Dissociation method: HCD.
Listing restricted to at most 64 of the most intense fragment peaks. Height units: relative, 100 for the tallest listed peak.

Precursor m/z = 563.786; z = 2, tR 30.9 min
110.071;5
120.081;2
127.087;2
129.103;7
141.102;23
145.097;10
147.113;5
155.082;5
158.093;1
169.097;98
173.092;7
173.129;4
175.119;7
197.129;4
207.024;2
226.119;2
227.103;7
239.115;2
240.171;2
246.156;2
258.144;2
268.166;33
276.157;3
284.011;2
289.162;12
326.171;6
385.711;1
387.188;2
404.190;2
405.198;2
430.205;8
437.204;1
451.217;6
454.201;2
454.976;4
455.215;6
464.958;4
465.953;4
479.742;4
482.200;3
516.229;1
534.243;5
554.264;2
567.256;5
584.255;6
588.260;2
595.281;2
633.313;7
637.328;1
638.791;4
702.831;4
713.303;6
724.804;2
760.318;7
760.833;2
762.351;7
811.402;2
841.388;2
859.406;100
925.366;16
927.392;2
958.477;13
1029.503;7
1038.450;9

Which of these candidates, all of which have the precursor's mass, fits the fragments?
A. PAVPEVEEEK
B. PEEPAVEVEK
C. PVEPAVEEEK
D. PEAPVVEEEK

A
Matched b and y ions stand at 13 for A, 4 for B, 8 for C and 7 for D.

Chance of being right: 99%
Identified fragments: 859.406 y7; 169.097 b2; 268.166 b3; 141.102 a2; 958.477 y8; 430.205 y7++; 129.103 y1-H2O; 1029.503 y9; 227.103 internal PE; 762.351 y6; 633.313 y5; 713.303 internal PEVEEE; 455.215 internal PEVE; 326.171 internal VPE; 584.255 internal PEVEE; 534.243 y4; 147.113 y1; 479.742 y8++; 197.129 internal VP; 276.157 y2; 240.171 a3; 841.388 y7-H2O; 387.188 y3-H2O; 405.198 y3; 258.144 y2-H2O; 516.229 y4-H2O